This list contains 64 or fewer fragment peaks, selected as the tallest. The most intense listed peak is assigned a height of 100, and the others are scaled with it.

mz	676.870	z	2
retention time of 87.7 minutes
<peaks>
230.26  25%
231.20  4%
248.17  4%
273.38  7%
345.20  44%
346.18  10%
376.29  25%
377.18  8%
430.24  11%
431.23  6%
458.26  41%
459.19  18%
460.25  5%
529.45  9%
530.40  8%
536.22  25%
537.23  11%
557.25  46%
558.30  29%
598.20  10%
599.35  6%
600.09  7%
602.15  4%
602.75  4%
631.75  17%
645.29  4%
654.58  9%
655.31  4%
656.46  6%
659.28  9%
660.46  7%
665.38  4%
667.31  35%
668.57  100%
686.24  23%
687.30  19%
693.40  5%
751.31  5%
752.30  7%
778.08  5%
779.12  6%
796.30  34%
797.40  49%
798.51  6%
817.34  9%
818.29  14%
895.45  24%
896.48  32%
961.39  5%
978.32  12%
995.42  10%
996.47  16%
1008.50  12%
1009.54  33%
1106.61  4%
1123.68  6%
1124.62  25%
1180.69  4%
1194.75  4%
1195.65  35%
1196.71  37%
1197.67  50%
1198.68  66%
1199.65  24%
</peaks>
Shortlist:
- [TMT6plex]-DLVEMC[Carbamidomethyl]K[TMT6plex] - confident
Modifications: a TMT 6/10/11-plex tag on the N-terminus, carbamidomethylation on C6 and a TMT 6/10/11-plex tag on K7 | Intensity explained: 31% | Backbone bonds with an ion: 6 of 6 | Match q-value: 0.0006 | Protein: Vacuolar protein sorting-associated protein 35 (PAPYR_12477, A0ABQ8U1U7) | Residues: 146-152 | Measured neutral mass: 1351.725 Da
Labelled peaks:
557.25  b3
345.20  b1
458.26  b2
667.31  y3
796.30  y4
536.22  y2
376.29  y1
895.45  y5
686.24  b4
1008.50  y6
430.24  a2
537.23  y2 isotope
529.45  a3
817.34  b5
377.18  y1 isotope

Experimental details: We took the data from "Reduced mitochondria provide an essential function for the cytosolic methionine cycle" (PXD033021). The specimen is from Paratrimastix pyriformis. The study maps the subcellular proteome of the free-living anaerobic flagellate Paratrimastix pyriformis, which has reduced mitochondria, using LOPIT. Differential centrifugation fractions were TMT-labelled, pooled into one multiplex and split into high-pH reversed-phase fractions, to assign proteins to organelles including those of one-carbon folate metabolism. The sample: material: cells; tmt channels: differential centrifugation subcellular fractions (LOPIT). The proteins had been digested by trypsin. The measurements used Orbitrap Fusion as the mass spectrometer and CID for fragmentation. Fragment m/z values are accurate only to about 0.5.